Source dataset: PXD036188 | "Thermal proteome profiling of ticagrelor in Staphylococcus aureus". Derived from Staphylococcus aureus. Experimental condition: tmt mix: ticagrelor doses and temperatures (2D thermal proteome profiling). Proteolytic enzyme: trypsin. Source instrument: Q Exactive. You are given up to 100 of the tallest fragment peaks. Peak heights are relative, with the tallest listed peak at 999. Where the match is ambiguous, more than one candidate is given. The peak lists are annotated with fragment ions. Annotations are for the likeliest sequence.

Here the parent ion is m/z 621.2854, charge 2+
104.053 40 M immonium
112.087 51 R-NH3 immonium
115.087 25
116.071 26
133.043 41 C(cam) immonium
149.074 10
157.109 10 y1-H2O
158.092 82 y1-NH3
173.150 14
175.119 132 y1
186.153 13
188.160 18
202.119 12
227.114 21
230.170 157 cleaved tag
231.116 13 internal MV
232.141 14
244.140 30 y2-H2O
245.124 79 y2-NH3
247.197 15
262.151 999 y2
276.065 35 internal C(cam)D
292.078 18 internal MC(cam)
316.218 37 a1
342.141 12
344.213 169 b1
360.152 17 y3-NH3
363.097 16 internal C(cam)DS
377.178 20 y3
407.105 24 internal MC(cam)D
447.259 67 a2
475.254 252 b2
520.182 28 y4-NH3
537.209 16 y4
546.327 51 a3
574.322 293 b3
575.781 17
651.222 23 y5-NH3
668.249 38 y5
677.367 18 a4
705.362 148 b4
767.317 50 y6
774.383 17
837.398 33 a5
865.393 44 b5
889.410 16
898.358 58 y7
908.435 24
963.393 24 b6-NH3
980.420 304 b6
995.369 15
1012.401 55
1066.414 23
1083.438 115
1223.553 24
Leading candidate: (tmt)-NMVMC(cam)DSR (0.99)
Modified residues: a TMT 6/10/11-plex tag on the N-terminus and carbamidomethylation on C5
Elemental formula: C45[13C]4H85N14[15N]O16S3
Mass error: -0.2 ppm
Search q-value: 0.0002
Order taken from the database: none